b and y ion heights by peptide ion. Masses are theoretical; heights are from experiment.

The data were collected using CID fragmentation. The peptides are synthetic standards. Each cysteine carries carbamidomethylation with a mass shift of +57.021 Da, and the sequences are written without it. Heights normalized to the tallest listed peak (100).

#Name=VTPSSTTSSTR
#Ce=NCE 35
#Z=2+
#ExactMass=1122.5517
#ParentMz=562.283
m/z intensidad asignación
201.123 2.0 b(2)
462.225 100.0 y(9)(2+)
512.749 2.0 y(10)(2+)
551.278 2.0 y(5)
652.326 1.0 y(6)
739.358 1.0 y(7)
923.443 11.0 y(9)
END

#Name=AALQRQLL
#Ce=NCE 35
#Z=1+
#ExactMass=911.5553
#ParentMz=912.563
m/z intensidad asignación
384.224 9.1 b(4)
529.346 13.6 y(4)
540.325 100.0 b(5)
657.404 7.6 y(5)
668.384 40.9 b(6)
770.488 7.6 y(6)
781.468 65.1 b(7)
841.525 4.5 y(7)
END

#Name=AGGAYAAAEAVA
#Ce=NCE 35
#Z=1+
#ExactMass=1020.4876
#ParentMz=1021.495
m/z intensidad asignación
491.225 1.0 b(6)
562.262 2.0 b(7)
633.299 3.0 b(8)
762.342 10.0 b(9)
833.379 33.0 b(10)
932.447 100.0 b(11)
950.458 1.0 y(11)
END

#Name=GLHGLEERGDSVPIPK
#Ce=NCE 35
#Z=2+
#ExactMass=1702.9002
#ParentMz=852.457
m/z intensidad asignación
244.166 10.0 y(2)
308.172 2.0 b(3)
365.193 2.0 b(4)
454.302 28.0 y(4)
478.277 3.0 b(5)
532.760 2.0 b(10)(2+)
553.371 2.0 y(5)
576.276 7.0 b(11)(2+)
607.320 7.0 b(6)
625.810 23.0 b(12)(2+)
640.403 32.0 y(6)
674.336 47.0 b(13)(2+)
698.875 2.0 y(13)(2+)
730.878 49.0 b(14)(2+)
736.362 7.0 b(7)
755.430 2.0 y(7)
767.405 21.0 y(14)(2+)
779.405 10.0 b(15)(2+)
812.451 4.0 y(8)
823.947 5.0 y(15)(2+)
892.464 4.0 b(8)
968.552 9.0 y(9)
1064.512 53.0 b(10)
1097.595 7.0 y(10)
1151.544 5.0 b(11)
1226.638 4.0 y(11)
1250.612 84.0 b(12)
1339.722 2.0 y(12)
1347.665 1.0 b(13)
1396.743 5.0 y(13)
1460.749 100.0 b(14)
END

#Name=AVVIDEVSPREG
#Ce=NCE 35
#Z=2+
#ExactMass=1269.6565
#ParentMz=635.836
m/z intensidad asignación
270.181 11.0 b(3)
361.183 3.0 y(3)
383.265 8.0 b(4)
458.236 100.0 y(4)
498.292 6.0 b(5)
501.249 2.0 y(9)(2+)
533.798 1.0 b(10)(2+)
545.268 99.0 y(5)
550.783 19.0 y(10)(2+)
598.320 8.0 b(11)(2+)
627.335 10.0 b(6)
644.336 22.0 y(6)
726.403 58.0 b(7)
773.379 12.0 y(7)
813.435 60.0 b(8)
888.406 34.0 y(8)
910.488 1.0 b(9)
1001.490 20.0 y(9)
1066.589 4.0 b(10)
1100.558 7.0 y(10)
END

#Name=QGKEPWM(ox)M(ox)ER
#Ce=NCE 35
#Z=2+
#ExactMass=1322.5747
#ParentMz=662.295
m/z intensidad asignación
569.755 37.5 y(8)(2+)
598.232 25.0 y(4)
881.364 100.0 y(6)
1010.407 25.0 y(7)
END

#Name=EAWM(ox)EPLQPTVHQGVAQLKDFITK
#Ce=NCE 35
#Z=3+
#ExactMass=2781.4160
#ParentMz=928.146
m/z intensidad asignación
508.313 4.0 y(4)
534.202 2.0 b(4)
623.340 1.0 y(5)
663.244 4.0 b(5)
674.385 1.0 y(12)(2+)
742.915 4.0 y(13)(2+)
792.449 2.0 y(14)(2+)
842.973 2.0 y(15)(2+)
864.519 2.0 y(7)
873.381 2.0 b(7)
891.499 74.0 y(16)(2+)
895.930 3.0 b(16)(2+)
955.528 5.0 y(17)(2+)
1001.440 10.0 b(8)
1012.070 3.0 y(18)(2+)
1060.597 100.0 y(19)(2+)
1063.615 2.0 y(9)
1125.118 24.0 y(20)(2+)
1138.062 3.0 b(20)(2+)
1198.636 14.0 y(21)(2+)
1199.540 4.0 b(10)
1219.704 1.0 y(11)
1268.139 2.0 b(22)(2+)
END

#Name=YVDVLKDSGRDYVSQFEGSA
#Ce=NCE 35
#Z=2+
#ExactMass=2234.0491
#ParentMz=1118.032
m/z intensidad asignación
363.151 4.0 y(4)
378.166 14.7 b(3)
477.234 14.7 b(4)
510.219 14.7 y(5)
567.301 2.7 b(10)(2+)
590.318 20.0 b(5)
638.278 2.7 y(6)
701.815 2.7 y(13)(2+)
718.413 14.7 b(6)
725.310 24.0 y(7)
755.880 17.3 b(13)(2+)
799.396 2.7 b(14)(2+)
823.376 5.3 y(15)(2+)
824.378 21.3 y(8)
833.440 48.0 b(7)
863.426 20.0 b(15)(2+)
879.918 8.0 y(16)(2+)
920.472 16.0 b(8)
929.453 62.6 y(17)(2+)
936.960 44.0 b(16)(2+)
977.494 14.7 b(9)
987.442 53.3 y(9)
1001.481 46.7 b(17)(2+)
1029.992 29.3 b(18)(2+)
1036.500 9.3 y(19)(2+)
1073.508 92.0 b(19)(2+)
1102.469 4.0 y(10)
1133.595 20.0 b(10)
1248.622 56.0 b(11)
1315.591 13.3 y(12)
1402.623 70.7 y(13)
1411.685 21.3 b(12)
1510.754 100.0 b(13)
1517.650 56.0 y(14)
1597.786 12.0 b(14)
1645.745 20.0 y(15)
1725.844 18.7 b(15)
1758.829 4.0 y(16)
1857.898 2.7 y(17)
1872.913 1.3 b(16)
1972.925 2.7 y(18)
END

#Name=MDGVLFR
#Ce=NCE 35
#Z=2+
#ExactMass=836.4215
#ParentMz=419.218
m/z intensidad asignación
175.119 4.0 y(1)
247.075 32.0 b(2)
304.096 6.0 b(3)
322.187 17.0 y(2)
403.165 27.0 b(4)
435.271 100.0 y(3)
516.249 4.0 b(5)
534.340 5.0 y(4)
591.361 78.0 y(5)
663.317 2.0 b(6)
706.388 45.0 y(6)
END

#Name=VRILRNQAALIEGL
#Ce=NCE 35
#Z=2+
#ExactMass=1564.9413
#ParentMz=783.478
m/z intensidad asignación
256.177 2.9 b(2)
369.261 1.5 b(3)
431.250 1.5 y(4)
440.777 2.9 b(7)(2+)
476.296 4.4 b(8)(2+)
482.345 4.4 b(4)
511.815 13.2 b(9)(2+)
568.357 27.9 b(10)(2+)
624.899 20.6 b(11)(2+)
638.446 5.9 b(5)
655.893 2.9 y(12)(2+)
689.420 100.0 b(12)(2+)
717.931 16.2 b(13)(2+)
733.944 1.5 y(13)(2+)
752.489 5.9 b(6)
880.548 2.9 b(7)
1084.611 2.9 y(10)
1135.706 1.5 b(10)
1197.695 5.9 y(11)
1310.779 11.8 y(12)
END

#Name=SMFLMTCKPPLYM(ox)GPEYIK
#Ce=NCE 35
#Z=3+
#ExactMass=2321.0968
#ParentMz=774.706
m/z intensidad asignación
366.148 16.0 b(3)
479.232 12.0 b(4)
508.742 4.0 y(8)(2+)
548.753 1.0 b(9)(2+)
597.279 2.0 b(10)(2+)
610.273 9.0 b(5)
613.810 2.0 y(10)(2+)
649.356 3.0 y(5)
653.821 5.0 b(11)(2+)
662.336 18.0 y(11)(2+)
706.377 9.0 y(6)
711.320 7.0 b(6)
726.384 19.0 y(12)(2+)
735.353 2.0 b(12)(2+)
806.399 36.0 y(13)(2+)
808.871 3.0 b(13)(2+)
837.382 3.0 b(14)(2+)
853.412 7.0 y(7)
856.923 100.0 y(14)(2+)
871.351 3.0 b(7)
922.443 99.0 y(15)(2+)
950.429 2.0 b(16)(2+)
978.985 43.0 y(16)(2+)
999.446 4.0 b(8)
1016.476 5.0 y(8)
1031.961 2.0 b(17)(2+)
1052.519 26.0 y(17)(2+)
1088.503 2.0 b(18)(2+)
1096.499 1.0 b(9)
1323.665 4.0 y(11)
END

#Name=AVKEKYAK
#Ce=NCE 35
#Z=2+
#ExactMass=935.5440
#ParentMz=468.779
m/z intensidad asignación
147.113 2.0 y(1)
171.113 7.0 b(2)
218.150 3.0 y(2)
299.208 4.0 b(3)
360.208 2.0 b(6)(2+)
381.213 14.0 y(3)
383.727 100.0 y(6)(2+)
428.250 16.0 b(4)
433.261 13.0 y(7)(2+)
509.308 11.0 y(4)
556.345 6.0 b(5)
638.351 40.0 y(5)
719.409 3.0 b(6)
766.446 42.0 y(6)
790.446 18.0 b(7)
END

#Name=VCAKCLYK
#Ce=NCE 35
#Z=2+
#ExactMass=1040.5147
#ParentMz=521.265
m/z intensidad asignación
260.106 17.0 b(2)
292.149 2.0 y(4)(2+)
310.176 10.0 y(2)
331.143 5.0 b(3)
391.715 2.0 y(6)(2+)
423.260 3.0 y(3)
448.212 3.0 b(7)(2+)
459.238 2.0 b(4)
471.730 100.0 y(7)(2+)
583.291 16.0 y(4)
619.269 3.0 b(5)
711.386 18.0 y(5)
732.353 13.0 b(6)
782.423 95.0 y(6)
895.416 29.0 b(7)
942.454 6.0 y(7)
END

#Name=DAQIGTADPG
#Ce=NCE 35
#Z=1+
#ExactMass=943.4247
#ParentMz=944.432
m/z intensidad asignación
315.130 2.0 b(3)
428.214 8.0 b(4)
485.235 3.0 b(5)
517.225 6.0 y(6)
586.283 15.0 b(6)
630.309 7.0 y(7)
657.320 32.0 b(7)
758.368 3.0 y(8)
772.347 100.0 b(8)
829.405 2.0 y(9)
869.400 2.0 b(9)
END